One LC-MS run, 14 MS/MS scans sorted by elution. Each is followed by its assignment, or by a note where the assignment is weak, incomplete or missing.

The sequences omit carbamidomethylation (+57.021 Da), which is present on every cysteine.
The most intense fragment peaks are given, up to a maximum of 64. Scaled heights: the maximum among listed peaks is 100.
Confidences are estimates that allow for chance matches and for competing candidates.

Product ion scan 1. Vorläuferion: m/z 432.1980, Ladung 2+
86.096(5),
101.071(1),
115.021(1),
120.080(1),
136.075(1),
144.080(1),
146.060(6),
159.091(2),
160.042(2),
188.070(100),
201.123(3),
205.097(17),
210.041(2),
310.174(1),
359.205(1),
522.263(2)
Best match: EDPYSPR
Confidence in the match: likely, 65%
Close rivals: another sequence or form (long shot, 35%)
Peak identities:
136.075,immonium Y
359.205,y3
522.263,y4

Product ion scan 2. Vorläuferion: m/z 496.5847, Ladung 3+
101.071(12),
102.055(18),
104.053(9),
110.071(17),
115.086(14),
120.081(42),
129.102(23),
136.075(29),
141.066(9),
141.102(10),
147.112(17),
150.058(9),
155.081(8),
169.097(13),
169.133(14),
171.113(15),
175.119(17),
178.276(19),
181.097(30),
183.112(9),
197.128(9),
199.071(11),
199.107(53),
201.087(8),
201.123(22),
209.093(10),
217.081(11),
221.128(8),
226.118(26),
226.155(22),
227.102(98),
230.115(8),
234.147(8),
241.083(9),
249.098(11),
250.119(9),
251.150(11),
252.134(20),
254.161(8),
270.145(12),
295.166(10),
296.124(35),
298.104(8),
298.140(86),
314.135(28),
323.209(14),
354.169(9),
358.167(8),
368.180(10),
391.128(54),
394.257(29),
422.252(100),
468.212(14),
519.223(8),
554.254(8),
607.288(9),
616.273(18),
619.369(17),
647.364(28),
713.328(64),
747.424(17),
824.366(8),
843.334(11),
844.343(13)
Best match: RPPAPQQPPKPCD
Confidence in the match: near certain, 99%
Close rivals: none
Chemical formula: C64H102N20O19S; Monoisotopic mass: 1486.7351 Da; Mass error: -1.9 ppm; Bonds covered: 7 of 12; Organism: Homo sapiens; Residues the ladder does not order: R1-P2, P3-A4, P5-Q6, P11-D13
Peak identities:
101.071,immonium Q
251.150,b5-H2O++
254.161,b2
323.209,int PPK
391.128,y3
394.257,a4
422.252,b4
519.223,y4
616.273,y5
619.369,a6
647.364,b6
713.328,y6
824.366,y7-NH3

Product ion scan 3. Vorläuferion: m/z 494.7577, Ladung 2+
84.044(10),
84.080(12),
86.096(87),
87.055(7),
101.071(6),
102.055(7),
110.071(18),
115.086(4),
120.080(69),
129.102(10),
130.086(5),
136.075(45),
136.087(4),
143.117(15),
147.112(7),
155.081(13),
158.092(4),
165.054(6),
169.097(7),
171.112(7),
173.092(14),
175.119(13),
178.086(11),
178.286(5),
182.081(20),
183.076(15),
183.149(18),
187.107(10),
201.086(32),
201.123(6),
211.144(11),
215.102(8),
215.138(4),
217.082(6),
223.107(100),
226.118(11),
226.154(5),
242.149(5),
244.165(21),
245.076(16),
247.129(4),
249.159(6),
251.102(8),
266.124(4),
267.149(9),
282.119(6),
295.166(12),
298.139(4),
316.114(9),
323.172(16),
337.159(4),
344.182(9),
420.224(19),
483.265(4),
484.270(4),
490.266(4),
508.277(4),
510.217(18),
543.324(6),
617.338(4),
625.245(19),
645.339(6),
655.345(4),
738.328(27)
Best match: QPPPAGPPVE
Confidence in the match: toss-up, 45%
Close rivals: another sequence or form (toss-up, 55%)
Peak identities:
84.044,immonium E-H2O
101.071,a1
102.055,immonium E
226.118,b2
247.129,y2
323.172,b3
344.182,y3
420.224,b4
617.338,a7
645.339,b7

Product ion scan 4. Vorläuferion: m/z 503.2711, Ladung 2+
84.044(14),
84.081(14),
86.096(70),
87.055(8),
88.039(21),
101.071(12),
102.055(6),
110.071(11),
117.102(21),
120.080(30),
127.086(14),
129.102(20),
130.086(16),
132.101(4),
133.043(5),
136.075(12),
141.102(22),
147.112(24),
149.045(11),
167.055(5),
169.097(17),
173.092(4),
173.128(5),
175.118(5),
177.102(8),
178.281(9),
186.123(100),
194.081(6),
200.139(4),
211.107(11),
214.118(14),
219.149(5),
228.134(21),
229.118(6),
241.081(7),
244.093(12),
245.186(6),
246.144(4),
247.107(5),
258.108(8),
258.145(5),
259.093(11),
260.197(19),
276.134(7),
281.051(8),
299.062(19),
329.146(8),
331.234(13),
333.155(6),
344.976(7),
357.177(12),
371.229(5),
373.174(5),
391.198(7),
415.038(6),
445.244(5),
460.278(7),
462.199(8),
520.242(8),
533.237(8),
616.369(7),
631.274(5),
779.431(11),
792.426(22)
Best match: NVGFQEALK
Confidence in the match: near certain, 99%
Close rivals: none
Chemical formula: C45H72N12O14; Monoisotopic mass: 1004.5291 Da; Mass error: -1.4 ppm; Bonds covered: 5 of 8; Organism: Homo sapiens; Residues the ladder does not order: N1-V2, G3-Q5
Peak identities:
84.044,immonium E-H2O
84.081,immonium K-NH3
86.096,immonium L/I
87.055,a1
101.071,immonium Q
102.055,immonium E
120.080,immonium F
129.102,y1-H2O
130.086,y1-NH3
147.112,y1
186.123,a2
214.118,b2
260.197,y2
329.146,int QEA
331.234,y3
333.155,int GFQ
460.278,y4
462.199,int GFQE
792.426,y7

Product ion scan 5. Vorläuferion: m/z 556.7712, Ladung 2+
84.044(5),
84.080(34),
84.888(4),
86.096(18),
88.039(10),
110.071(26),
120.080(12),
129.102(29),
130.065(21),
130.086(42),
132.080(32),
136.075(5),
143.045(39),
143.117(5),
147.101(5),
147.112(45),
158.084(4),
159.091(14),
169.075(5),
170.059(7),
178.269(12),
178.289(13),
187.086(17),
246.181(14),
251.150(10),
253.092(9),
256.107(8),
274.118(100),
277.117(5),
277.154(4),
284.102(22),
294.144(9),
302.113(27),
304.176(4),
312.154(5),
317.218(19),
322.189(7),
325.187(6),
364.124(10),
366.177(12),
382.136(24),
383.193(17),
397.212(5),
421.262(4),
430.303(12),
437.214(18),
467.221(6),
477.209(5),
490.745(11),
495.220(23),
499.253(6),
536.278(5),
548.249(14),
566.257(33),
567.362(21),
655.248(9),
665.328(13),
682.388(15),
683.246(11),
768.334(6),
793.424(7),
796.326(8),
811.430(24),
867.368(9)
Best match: DWEDHLAVK
Confidence in the match: near certain, 99%
Close rivals: none
Chemical formula: C50H73N13O16; Monoisotopic mass: 1111.5298 Da; Mass error: -1.8 ppm; Bonds covered: 8 of 8; Residues the ladder does not order: none
Peak identities:
84.044,immonium E-H2O
84.080,immonium K-NH3
86.096,immonium L/I
88.039,a1
110.071,immonium H
129.102,y1-H2O
130.086,y1-NH3
147.112,y1
159.091,immonium W
246.181,y2
251.150,int HL
253.092,int DH
274.118,a2
284.102,b2-H2O
302.113,b2
317.218,y3
322.189,int HLA
364.124,int EDH-H2O
366.177,int DHL
382.136,int EDH
397.212,y7-H2O++
430.303,y4
437.214,int DHLA
490.745,y8-NH3++
495.220,int EDHL
499.253,y8++
567.362,y5
655.248,a5
682.388,y6
683.246,b5
768.334,a6
793.424,y7-H2O
796.326,b6
811.430,y7
867.368,b7

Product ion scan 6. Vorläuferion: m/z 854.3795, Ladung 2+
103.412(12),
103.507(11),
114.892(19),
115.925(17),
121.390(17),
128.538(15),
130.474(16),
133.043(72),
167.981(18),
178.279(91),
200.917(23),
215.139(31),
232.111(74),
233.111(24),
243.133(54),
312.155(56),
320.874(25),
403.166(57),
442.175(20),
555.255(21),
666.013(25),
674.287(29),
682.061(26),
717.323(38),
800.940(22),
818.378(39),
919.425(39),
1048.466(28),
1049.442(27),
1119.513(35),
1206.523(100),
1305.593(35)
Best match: IECVSAETTED[-18.0106]CIAK
Confidence in the match: likely, 75%
Close rivals: IECVSAETTE[-18.0106]DCIAK (long shot, 10%); IECVSAETT[-18.0106]EDCIAK (long shot, 5%)
The peaks do not settle the modification site.
Organism: Homo sapiens
Peak identities, assuming the first:
133.043,immonium C(cam)
215.139,a2
243.133,b2
403.166,b3
442.175,int D[-18.0106]CIA
717.323,y6
818.378,y7
919.425,y8
1048.466,y9
1119.513,y10
1206.523,y11
1305.593,y12

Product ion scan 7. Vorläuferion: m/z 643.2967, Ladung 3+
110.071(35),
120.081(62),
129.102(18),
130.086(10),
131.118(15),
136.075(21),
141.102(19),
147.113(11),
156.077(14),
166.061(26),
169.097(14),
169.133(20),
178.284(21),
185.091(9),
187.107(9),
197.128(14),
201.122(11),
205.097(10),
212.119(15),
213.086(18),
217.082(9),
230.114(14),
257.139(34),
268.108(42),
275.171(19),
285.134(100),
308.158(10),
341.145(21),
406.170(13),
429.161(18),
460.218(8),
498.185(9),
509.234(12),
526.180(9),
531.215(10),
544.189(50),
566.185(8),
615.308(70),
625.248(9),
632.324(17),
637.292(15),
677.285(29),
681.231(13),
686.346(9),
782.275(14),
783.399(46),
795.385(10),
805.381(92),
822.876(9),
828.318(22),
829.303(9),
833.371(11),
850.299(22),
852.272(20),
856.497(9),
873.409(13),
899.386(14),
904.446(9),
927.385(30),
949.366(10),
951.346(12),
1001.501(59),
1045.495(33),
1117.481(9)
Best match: no confident match

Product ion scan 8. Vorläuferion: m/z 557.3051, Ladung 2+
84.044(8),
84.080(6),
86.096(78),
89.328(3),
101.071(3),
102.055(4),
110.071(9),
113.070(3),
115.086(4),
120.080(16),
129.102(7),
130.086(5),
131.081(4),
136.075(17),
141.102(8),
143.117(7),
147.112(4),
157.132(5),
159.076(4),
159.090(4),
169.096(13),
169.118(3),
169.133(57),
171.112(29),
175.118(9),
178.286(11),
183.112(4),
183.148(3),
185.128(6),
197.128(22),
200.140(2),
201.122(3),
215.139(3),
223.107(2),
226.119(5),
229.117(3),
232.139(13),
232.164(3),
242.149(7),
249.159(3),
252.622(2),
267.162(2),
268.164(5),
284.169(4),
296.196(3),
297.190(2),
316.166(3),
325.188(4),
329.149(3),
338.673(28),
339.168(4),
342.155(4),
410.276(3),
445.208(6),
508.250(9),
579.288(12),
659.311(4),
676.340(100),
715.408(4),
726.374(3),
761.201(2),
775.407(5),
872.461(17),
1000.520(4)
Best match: LGAPVPAFEGR
Confidence in the match: near certain, 99%
Close rivals: none
Chemical formula: C51H80N14O14; Monoisotopic mass: 1112.5978 Da; Mass error: -2.0 ppm; Bonds covered: 9 of 10; Organism: Homo sapiens; Residues the ladder does not order: F8-E9
Peak identities:
84.044,immonium E-H2O
86.096,immonium L/I
102.055,immonium E
120.080,immonium F
141.102,int AP-CO
143.117,a2
169.096,int AP
169.133,int PV-CO
171.112,b2
175.118,y1
197.128,int PV
226.119,int GAP
232.139,y2
242.149,b3
268.164,int APV
316.166,int PAF
325.188,int GAPV
338.673,y6++
445.208,int PAFE
508.250,y4
579.288,y5
659.311,y6-NH3
676.340,y6
775.407,y7
872.461,y8
1000.520,y10

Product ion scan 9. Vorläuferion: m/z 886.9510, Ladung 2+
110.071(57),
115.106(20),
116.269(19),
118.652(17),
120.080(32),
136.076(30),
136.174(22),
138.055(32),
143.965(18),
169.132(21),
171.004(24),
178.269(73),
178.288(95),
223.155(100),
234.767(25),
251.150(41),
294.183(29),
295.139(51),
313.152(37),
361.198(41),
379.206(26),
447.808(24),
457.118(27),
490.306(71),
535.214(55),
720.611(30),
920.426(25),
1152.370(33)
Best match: HIQVNDVNEYAPVFK
Confidence in the match: likely, 75%
Close rivals: another sequence or form (long shot, 25%)
Peak identities:
110.071,immonium H
120.080,immonium F
136.076,immonium Y
223.155,a2
251.150,b2
294.183,y2
361.198,b3-H2O
379.206,b3
490.306,y4

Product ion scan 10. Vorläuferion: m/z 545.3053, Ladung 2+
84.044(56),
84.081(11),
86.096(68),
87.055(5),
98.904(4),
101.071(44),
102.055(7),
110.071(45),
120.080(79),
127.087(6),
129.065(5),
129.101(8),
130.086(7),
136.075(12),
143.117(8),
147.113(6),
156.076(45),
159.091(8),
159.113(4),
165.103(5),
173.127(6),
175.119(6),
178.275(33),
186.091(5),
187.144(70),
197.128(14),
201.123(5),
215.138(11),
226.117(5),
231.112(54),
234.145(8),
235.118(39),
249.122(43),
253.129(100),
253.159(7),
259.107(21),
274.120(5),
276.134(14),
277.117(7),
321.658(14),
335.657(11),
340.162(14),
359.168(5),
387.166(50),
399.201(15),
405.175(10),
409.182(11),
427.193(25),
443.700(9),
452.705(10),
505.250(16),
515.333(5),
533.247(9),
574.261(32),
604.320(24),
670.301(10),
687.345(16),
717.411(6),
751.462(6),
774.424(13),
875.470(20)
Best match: TLTGIVSWGR
Confidence in the match: very likely, 95%
Close rivals: none
Chemical formula: C49H80N14O14; Monoisotopic mass: 1088.5978 Da; Mass error: -1.6 ppm; Bonds covered: 6 of 9; Organism: Homo sapiens; Residues the ladder does not order: T1-L2, S7-G9
Peak identities:
86.096,immonium L/I
159.091,immonium W
175.119,y1
187.144,a2
197.128,b2-H2O
215.138,b2
505.250,y4
604.320,y5
717.411,y6
774.424,y7
875.470,y8

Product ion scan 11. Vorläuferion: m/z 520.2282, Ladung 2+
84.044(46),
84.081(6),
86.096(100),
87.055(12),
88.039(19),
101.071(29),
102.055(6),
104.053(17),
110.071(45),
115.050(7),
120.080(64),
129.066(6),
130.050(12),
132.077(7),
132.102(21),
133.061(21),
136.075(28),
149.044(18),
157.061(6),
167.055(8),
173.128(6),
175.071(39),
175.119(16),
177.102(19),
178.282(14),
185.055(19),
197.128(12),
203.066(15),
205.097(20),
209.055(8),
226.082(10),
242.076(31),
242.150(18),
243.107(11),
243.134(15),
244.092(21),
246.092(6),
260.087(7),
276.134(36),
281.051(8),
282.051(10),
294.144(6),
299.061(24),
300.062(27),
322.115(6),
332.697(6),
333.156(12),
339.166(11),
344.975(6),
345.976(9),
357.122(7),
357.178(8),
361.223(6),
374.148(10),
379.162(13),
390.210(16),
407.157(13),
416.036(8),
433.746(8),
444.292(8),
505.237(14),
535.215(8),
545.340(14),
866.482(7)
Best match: DSGFQMNQL
Confidence in the match: near certain, 98%
Close rivals: none
Chemical formula: C43H66N12O16S; Monoisotopic mass: 1038.4440 Da; Mass error: -2.1 ppm; Bonds covered: 5 of 8; Organism: Homo sapiens; Residues the ladder does not order: D1-S2, M6-Q8
Peak identities:
84.044,immonium Q-NH3
86.096,immonium L/I
87.055,immonium N
88.039,a1
101.071,immonium Q
104.053,immonium M
120.080,immonium F
132.102,y1
175.071,a2
185.055,b2-H2O
203.066,b2
242.076,b3-H2O
242.150,y2-H2O
243.134,y2-NH3
260.087,b3
333.156,int GFQ
357.178,y3-NH3
374.148,int QMN
379.162,a4
407.157,b4
535.215,b5

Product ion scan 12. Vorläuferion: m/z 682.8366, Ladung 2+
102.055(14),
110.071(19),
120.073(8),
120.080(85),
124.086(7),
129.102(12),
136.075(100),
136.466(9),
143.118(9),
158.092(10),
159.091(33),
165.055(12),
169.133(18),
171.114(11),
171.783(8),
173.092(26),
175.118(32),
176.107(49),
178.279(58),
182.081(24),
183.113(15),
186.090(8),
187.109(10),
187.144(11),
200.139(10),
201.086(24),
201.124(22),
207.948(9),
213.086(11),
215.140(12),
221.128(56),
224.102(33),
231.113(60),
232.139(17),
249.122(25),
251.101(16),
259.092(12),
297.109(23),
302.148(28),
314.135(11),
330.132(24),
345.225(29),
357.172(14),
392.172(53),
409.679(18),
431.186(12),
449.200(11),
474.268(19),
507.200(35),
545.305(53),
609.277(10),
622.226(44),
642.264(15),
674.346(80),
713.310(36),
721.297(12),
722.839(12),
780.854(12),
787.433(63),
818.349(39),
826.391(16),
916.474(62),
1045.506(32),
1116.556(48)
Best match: FTAEELEAEIGR
Confidence in the match: near certain, 99%
Close rivals: none
Chemical formula: C59H93N15O22; Monoisotopic mass: 1363.6620 Da; Mass error: -2.4 ppm; Bonds covered: 10 of 11; Organism: Homo sapiens; Residues the ladder does not order: F1-T2
Peak identities:
102.055,immonium E
120.080,immonium F
143.118,int IG-CO
158.092,y1-NH3
171.114,int IG
173.092,int TA
175.118,y1
201.086,int AE
221.128,a2
231.113,b2-H2O
232.139,y2
249.122,b2
259.092,int EE
302.148,b3-H2O
330.132,int AEE
345.225,y3
431.186,b4-H2O
449.200,b4
474.268,y4
545.305,y5
674.346,y6
787.433,y7
916.474,y8
1045.506,y9
1116.556,y10

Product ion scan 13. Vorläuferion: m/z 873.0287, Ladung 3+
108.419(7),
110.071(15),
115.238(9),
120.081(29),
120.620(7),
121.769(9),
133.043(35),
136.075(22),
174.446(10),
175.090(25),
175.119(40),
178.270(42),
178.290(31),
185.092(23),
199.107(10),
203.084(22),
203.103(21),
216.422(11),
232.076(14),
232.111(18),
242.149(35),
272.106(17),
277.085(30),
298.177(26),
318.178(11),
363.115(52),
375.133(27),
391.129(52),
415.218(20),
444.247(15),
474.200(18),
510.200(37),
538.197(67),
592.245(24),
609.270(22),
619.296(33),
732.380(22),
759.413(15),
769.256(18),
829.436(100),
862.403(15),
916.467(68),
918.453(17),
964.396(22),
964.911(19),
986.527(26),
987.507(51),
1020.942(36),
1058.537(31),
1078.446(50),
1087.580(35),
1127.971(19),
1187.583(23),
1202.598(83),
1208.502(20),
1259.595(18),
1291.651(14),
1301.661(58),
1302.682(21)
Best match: MACVDINECDEAEAASPLCVNAR with a sodium ion in place of a proton (+21.982 Da) (unlocalised)
Confidence in the match: very likely, 90%
Close rivals: none
Organism: Homo sapiens
Peak identities:
133.043,immonium C(cam)
175.090,a2
175.119,y1
203.084,b2
298.177,int SPL
363.115,b3
375.133,int CVD
415.218,y7++
619.296,y5
732.380,y6
829.436,y7
916.467,y8
964.396,y17++
987.507,y9
1020.942,y18++
1058.537,y10
1078.446,y19++
1127.971,y20++
1187.583,y11

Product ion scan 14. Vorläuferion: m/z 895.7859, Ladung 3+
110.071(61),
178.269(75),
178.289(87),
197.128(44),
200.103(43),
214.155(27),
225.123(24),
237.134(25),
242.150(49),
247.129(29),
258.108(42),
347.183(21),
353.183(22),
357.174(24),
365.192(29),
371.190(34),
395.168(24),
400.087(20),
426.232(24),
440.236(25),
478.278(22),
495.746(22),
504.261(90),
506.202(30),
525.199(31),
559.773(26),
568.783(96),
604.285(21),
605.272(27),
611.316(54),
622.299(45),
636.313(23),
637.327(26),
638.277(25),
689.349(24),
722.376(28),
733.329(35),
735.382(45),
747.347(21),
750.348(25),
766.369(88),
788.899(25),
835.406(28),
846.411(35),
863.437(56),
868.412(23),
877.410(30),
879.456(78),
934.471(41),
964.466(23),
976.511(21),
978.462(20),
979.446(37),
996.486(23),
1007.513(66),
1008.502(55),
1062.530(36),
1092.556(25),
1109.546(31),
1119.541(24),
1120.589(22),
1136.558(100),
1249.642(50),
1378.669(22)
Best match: KLHEEEIQELQAQIQEQHVQID
Confidence in the match: near certain, 99%
Close rivals: none
Chemical formula: C115H185N33O41; Monoisotopic mass: 2684.3406 Da; Mass error: -1.7 ppm; Bonds covered: 12 of 21; Organism: Homo sapiens; Residues the ladder does not order: K1-E5, A12-Q13, E16-Q17, H18-Q20, I21-D22
Peak identities:
110.071,immonium H
200.103,int QA
214.155,int IQ-CO
237.134,int HV
242.150,int IQ
247.129,y2
258.108,int QE
353.183,int EIQ-H2O
357.174,y3-H2O
365.192,int QHV
371.190,int EIQ
395.168,int EQH
440.236,b7++
478.278,int HVQI
495.746,b8-NH3++
504.261,b8++
559.773,b9-H2O++
568.783,b9++
611.316,y5
637.327,b5
689.349,b11++
766.369,b6
788.899,b13++
868.412,y7
879.456,b7
978.462,y8-H2O
979.446,y8-NH3
996.486,y8
1007.513,b8
1109.546,y9
1119.541,b9-NH3
1136.558,b9
1249.642,b10

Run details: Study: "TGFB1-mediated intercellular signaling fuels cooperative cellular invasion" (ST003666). The origin of the sample is Homo sapiens. Recorded for this sample: material: conditioned medium; strain: follower subpopulation. Digest: trypsin. MS instrument: Thermo Orbitrap Fusion Lumos Tribrid | fragmentation: HCD.